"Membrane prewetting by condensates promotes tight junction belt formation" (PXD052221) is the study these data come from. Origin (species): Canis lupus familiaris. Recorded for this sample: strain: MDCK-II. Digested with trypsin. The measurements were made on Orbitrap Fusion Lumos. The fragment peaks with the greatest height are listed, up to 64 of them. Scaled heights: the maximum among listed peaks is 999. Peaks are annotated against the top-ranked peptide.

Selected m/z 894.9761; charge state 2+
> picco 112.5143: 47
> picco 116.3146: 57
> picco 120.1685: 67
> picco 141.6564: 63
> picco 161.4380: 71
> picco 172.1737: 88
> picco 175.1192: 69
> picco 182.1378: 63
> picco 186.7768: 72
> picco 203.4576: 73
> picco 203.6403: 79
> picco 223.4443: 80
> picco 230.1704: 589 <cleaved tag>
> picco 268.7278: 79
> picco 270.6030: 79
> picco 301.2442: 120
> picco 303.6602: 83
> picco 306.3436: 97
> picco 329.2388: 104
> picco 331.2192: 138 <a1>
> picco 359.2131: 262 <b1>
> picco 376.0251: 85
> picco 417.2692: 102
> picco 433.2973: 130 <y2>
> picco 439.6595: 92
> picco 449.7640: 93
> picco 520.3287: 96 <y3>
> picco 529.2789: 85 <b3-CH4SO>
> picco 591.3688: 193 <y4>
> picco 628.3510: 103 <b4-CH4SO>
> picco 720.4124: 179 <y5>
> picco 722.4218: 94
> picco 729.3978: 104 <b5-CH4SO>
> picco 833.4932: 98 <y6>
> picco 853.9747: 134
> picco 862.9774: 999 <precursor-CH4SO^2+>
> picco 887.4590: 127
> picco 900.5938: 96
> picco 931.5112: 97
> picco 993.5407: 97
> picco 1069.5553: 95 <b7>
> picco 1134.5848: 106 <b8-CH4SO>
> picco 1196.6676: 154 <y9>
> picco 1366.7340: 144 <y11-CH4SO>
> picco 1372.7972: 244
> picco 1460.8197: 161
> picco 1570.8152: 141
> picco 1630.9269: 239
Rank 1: (+229.16)-EM(+15.99)SVTYIEASGK(+229.16)
Estimated probability: 0.99
Mods: a TMT 6/10/11-plex tag on the N-terminus, oxidation on M2 and a TMT 6/10/11-plex tag on K12 | Calculated mass: 1787.9381 Da | Matched intensity: 52% | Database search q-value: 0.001 | Residues whose order the peaks leave open: M2-S3, V4-Y6, G11-K12